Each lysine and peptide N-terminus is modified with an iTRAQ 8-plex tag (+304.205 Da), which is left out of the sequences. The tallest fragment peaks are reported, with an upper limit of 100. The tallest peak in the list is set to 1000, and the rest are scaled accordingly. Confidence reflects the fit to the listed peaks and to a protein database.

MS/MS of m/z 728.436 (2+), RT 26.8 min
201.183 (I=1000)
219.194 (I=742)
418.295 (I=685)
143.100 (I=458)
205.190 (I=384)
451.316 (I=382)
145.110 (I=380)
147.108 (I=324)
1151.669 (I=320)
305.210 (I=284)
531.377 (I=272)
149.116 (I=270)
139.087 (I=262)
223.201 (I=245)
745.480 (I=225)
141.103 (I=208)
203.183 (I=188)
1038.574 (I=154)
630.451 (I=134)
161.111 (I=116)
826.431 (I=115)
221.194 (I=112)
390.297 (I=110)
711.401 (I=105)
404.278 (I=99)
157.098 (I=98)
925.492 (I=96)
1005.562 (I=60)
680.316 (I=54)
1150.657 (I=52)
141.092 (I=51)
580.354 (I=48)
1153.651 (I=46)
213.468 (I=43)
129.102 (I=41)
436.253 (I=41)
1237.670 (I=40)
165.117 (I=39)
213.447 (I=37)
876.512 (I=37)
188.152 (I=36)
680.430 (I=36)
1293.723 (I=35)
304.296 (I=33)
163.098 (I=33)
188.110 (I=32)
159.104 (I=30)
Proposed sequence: LLVDMEK (99%)
Chemical formula: C51[13C]14H114N14[15N]2O18S
Share of listed intensity explained: 32%
Cleavages seen: 6 of 6
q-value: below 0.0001
Interpreted peaks: 305.210 intact tag, 390.297 a1, 418.295 b1, 451.316 y1, 531.377 b2, 580.354 y2, 630.451 b3, 711.401 y3, 745.480 b4, 826.431 y4, 876.512 b5, 925.492 y5, 1005.562 b6, 1038.574 y6

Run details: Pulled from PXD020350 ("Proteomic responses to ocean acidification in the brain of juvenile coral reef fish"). Sampled organism(s): Acanthochromis polyacanthus. Experimental condition: material: whole brain; time: juvenile, 5 weeks old; extract: protein, tryptic peptides, SCX fractionated; mixed channels: control and elevated CO2 (short-term, long-term, inter-generational) for sensitive and tolerant parental phenotypes. Cleaved with trypsin. For these measurements the instrument was Q Exactive HF.